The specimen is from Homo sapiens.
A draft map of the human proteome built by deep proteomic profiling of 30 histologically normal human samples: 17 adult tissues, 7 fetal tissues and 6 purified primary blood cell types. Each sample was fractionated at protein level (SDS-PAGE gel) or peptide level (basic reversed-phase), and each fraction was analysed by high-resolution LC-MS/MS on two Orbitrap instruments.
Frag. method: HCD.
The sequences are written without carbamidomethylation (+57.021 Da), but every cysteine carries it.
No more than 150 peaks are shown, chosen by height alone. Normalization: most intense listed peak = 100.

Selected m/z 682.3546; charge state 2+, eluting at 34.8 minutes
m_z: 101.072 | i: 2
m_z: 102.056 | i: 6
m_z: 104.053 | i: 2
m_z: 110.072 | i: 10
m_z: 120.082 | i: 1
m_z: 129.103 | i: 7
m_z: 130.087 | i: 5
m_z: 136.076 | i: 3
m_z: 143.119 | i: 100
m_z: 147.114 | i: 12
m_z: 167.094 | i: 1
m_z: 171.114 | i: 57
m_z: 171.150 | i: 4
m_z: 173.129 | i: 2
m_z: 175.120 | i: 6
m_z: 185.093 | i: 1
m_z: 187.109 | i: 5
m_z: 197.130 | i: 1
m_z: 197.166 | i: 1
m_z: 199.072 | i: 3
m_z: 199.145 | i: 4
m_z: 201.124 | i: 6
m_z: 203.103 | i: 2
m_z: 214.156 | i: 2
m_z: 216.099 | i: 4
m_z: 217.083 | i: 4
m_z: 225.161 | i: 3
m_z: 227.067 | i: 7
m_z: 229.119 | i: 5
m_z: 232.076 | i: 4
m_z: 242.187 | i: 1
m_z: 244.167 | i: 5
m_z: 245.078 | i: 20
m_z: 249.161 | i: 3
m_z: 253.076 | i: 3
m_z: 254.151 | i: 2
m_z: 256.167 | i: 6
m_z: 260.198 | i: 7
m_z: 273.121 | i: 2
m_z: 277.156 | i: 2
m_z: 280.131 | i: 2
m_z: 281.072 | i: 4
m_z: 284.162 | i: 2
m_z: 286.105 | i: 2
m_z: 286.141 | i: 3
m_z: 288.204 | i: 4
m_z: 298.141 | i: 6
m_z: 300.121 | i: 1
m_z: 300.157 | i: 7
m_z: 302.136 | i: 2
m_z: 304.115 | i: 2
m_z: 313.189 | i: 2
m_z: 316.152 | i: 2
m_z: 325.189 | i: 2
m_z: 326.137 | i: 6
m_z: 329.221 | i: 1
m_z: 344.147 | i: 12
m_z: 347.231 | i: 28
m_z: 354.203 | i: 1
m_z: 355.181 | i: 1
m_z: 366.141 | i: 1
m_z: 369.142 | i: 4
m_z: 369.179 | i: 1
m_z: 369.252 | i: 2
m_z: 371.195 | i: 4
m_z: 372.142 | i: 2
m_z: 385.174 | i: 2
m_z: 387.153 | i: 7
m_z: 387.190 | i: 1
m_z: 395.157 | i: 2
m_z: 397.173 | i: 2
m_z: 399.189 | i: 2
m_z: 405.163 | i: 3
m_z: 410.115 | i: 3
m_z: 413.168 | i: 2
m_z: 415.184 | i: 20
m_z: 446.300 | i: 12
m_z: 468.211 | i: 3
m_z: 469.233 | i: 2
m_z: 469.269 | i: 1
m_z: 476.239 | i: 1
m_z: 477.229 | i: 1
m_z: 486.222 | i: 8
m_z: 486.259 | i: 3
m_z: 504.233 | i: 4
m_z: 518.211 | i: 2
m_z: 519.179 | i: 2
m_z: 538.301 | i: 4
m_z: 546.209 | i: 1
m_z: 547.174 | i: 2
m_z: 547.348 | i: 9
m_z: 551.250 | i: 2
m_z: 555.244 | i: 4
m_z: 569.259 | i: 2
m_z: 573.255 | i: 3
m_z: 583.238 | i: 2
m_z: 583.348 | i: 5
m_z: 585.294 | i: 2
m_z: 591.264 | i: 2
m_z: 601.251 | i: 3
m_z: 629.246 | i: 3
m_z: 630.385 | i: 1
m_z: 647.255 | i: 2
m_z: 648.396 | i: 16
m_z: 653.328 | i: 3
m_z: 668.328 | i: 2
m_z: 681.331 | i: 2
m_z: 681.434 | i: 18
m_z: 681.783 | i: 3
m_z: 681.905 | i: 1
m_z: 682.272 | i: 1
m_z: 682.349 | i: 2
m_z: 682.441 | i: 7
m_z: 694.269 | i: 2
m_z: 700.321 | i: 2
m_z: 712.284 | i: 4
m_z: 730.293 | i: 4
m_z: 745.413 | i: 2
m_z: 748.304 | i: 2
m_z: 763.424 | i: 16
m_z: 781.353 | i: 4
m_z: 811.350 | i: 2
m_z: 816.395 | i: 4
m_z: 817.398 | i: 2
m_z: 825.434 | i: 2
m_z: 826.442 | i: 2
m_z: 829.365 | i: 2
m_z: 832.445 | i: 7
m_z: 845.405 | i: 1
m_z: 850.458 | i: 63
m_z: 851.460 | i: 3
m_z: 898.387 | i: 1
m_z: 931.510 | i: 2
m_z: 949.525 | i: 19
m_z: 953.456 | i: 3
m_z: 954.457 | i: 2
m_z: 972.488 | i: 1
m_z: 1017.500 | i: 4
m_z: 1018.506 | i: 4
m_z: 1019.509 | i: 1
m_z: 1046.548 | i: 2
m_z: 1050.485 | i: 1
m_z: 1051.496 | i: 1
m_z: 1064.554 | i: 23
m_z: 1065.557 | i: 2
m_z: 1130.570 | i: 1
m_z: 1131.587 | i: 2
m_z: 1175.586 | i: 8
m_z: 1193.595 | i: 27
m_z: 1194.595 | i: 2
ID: AVEDVSDTTVSLK
Est. probability: 0.99
Mods: none | Monoisotopic mass: 1362.6878 Da | Error: +5.0 ppm | Intensity explained: 66% | Source protein: Myosin-binding protein C, cardiac-type (MYBPC3, Q14896) | Residues whose order the peaks leave open: A1-V2
Annotation: 143.12 [a2] | 850.46 [y8] | 171.11 [b2] | 347.23 [y3] | 1193.60 [y11] | 1064.55 [y10] | 245.08 [int ED] | 415.18 [b4] | 949.53 [y9] | 648.40 [y6] | 763.42 [y7] | 344.15 [int VED] | 147.11 [y1] | 446.30 [y4] | 547.35 [y5] | 1175.59 [y11-H2O] | 227.07 [int ED-H2O] | 300.16 [b3] | 129.10 [y1-H2O] | 832.45 [y8-H2O] | 260.20 [y2] | 102.06 [Imm-E] | 201.12 [int TV] | 326.14 [int VED-H2O] | 229.12 [int VE] | 130.09 [y1-NH3] | 187.11 [int VS] | 217.08 [int DT] | 405.16 [int SDTT] | 199.07 [int DT-H2O] | 851.46 [y8+i] | 304.12 [int SDT] | 931.51 [y9-H2O] | 203.10 [int TT] | 1046.55 [y10-H2O] | 302.14 [int DVS] | 286.11 [int SDT-H2O] | 173.13 [int TV-CO] | 1065.56 [y10+i] | 1194.60 [y11+i] | 745.41 [y7-H2O] | 397.17 [b4-H2O] | 630.39 [y6-H2O] | 329.22 [y3-H2O] | 185.09 [int TT-H2O] | 242.19 [y2-H2O] | 387.19 [a4]